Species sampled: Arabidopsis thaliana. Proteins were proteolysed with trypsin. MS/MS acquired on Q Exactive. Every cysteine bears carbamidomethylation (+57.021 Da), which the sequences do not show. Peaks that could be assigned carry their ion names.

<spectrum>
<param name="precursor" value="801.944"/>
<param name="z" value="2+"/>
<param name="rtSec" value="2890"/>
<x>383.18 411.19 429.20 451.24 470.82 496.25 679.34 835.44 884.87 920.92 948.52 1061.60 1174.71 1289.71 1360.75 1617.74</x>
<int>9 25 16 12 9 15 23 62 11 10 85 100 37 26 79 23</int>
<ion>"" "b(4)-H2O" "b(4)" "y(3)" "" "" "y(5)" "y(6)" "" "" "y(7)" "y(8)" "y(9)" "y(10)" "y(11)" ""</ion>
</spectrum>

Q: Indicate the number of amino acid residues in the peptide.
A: Number of residues: 13.

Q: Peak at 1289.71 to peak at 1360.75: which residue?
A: Delta = 71.04; match: alanine (A) (residue mass 71.04).

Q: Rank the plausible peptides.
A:
1. EIADILLK[+27.9949]EVFER (fairly confident, 90%)

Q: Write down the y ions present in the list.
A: y3, y5, y6, y7, y8, y9, y10 and y11.

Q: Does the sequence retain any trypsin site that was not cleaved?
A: Zero missed sites.

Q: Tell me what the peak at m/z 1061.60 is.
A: The signal at m/z 1061.60 corresponds to y(8), namely the last 8 residues (LLKEVFER), charge 1+.